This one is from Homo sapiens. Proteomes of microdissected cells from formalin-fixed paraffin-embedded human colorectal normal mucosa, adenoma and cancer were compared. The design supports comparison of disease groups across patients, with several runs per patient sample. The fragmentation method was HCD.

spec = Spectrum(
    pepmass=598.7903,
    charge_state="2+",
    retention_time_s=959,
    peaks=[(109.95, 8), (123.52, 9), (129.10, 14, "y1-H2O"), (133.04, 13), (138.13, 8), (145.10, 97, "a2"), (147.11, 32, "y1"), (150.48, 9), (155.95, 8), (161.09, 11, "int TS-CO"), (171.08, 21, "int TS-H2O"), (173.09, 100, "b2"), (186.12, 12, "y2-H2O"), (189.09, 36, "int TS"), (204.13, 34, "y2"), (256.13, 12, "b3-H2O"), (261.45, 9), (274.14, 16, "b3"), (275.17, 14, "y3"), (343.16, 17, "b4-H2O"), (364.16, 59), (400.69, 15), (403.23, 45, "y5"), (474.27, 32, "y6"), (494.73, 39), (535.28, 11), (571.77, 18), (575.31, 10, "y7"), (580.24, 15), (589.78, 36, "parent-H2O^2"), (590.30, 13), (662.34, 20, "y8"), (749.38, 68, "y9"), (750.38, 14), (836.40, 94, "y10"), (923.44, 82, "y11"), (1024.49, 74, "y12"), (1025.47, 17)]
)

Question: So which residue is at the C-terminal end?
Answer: K = lysine.

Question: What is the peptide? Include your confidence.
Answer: TATSSSSTAGAAGK (high)

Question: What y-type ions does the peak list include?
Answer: y1, y2, y3, y5, y6, y7, y8, y9, y10, y11 and y12.

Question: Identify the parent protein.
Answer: Eukaryotic translation initiation factor 3 subunit H (EIF3H, O15372), residues 11 to 24.

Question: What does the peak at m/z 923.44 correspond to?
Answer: What appears at m/z 923.44 is y11, namely the last 11 residues (SSSSTAGAAGK), charge 1+.